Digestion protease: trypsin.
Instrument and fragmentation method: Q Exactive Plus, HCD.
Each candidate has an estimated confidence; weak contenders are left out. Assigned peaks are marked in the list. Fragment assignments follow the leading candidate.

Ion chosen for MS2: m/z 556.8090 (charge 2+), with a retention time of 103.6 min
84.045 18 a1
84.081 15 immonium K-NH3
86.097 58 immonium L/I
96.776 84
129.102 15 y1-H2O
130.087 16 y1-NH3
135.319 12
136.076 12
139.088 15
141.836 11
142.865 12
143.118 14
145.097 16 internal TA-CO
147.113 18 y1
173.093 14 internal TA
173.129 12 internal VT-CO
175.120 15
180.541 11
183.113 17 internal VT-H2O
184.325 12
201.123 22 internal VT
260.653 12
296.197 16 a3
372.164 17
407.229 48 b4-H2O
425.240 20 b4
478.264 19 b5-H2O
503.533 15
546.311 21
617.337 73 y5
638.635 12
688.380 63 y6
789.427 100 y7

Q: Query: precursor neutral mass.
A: The value is 1111.603 Da, the product of (m/z − 1.00728) and 2.

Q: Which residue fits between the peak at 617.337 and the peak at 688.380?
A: Peak-to-peak difference 71.043; matches alanine (A), residue mass 71.037.

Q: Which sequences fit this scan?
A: (pyro)-QLVTAANWVK - 0.99

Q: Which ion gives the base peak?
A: The ion y7 gives the peak at m/z 789.427; it corresponds to the last 7 residues (TAANWVK), charge 1+.

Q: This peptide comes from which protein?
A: Endoribonuclease YicC (yicC, P23839, Escherichia coli), residues 87 to 96.